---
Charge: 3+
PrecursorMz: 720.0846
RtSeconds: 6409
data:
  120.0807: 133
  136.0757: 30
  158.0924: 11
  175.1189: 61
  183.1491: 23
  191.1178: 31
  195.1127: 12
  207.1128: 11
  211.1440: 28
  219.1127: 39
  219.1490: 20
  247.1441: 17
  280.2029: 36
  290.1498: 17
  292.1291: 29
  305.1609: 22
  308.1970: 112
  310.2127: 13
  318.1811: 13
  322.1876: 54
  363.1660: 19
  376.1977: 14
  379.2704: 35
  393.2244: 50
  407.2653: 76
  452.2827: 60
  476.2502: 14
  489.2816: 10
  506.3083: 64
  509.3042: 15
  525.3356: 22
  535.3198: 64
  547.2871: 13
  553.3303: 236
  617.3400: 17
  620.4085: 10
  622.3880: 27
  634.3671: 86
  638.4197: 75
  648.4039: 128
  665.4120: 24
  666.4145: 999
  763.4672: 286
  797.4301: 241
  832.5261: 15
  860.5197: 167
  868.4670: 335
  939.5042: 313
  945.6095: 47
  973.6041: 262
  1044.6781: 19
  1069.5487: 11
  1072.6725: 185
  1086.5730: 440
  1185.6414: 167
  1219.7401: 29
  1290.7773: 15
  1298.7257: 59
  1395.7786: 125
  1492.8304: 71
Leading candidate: (tmtpro)-FTLPPLVFAAYQLAFR (confidence 99%)
Mods: a TMTpro tag on the N-terminus
Elemental formula: C101[13C]7H161N21[15N]2O23
Precursor error: +0.4 ppm
Matched intensity: 97%
Bond coverage: 15 of 15
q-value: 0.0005
Protein match: Vacuolar protein sorting-associated protein 35 (Vps35, A0A8I6AI89)
Protein's organism: Rattus norvegicus
Residues whose order the peaks leave open: none
Peaks accounted for:
120.0807 → immonium F
136.0757 → immonium Y
158.0924 → y(1)-17
175.1189 → y(1)
183.1491 → internal LP-28
191.1178 → internal FA-28
195.1127 → internal PP
211.1440 → internal LP
219.1127 → internal FA
219.1490 → internal VF-28
247.1441 → internal VF
290.1498 → internal FAA
292.1291 → internal YQ
305.1609 → y(2)-17
308.1970 → internal LPP
310.2127 → internal PLV
318.1811 → internal VFA
322.1876 → y(2)
363.1660 → internal AYQ
376.1977 → y(3)-17
393.2244 → y(3)
407.2653 → internal PPLV
452.2827 → b(1)
476.2502 → internal AYQL
489.2816 → y(4)-17
506.3083 → y(4)
525.3356 → a(2)
535.3198 → b(2)-18
553.3303 → b(2)
617.3400 → y(5)-17
634.3671 → y(5)
638.4197 → a(3)
648.4039 → b(3)-18
666.4145 → b(3)
763.4672 → b(4)
797.4301 → y(6)
832.5261 → a(5)
860.5197 → b(5)
868.4670 → y(7)
939.5042 → y(8)
945.6095 → a(6)
973.6041 → b(6)
1044.6781 → a(7)
1069.5487 → y(9)-17
1072.6725 → b(7)
1086.5730 → y(9)
1185.6414 → y(10)
1219.7401 → b(8)
1290.7773 → b(9)
1298.7257 → y(11)
1395.7786 → y(12)
1492.8304 → y(13)

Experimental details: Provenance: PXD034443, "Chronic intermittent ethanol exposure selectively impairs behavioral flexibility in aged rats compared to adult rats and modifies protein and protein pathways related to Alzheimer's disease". Taxonomy: Rattus norvegicus. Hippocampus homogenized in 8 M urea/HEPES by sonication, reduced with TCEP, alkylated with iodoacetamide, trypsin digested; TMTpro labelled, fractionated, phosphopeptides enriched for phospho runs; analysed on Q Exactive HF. Experimental condition: material: hippocampus; time: aged (70 weeks old at start); tmt mix: ethanol gavage and water gavage rats; fraction: 5. Proteins were proteolysed with trypsin. Acquisition was done on Q Exactive HF.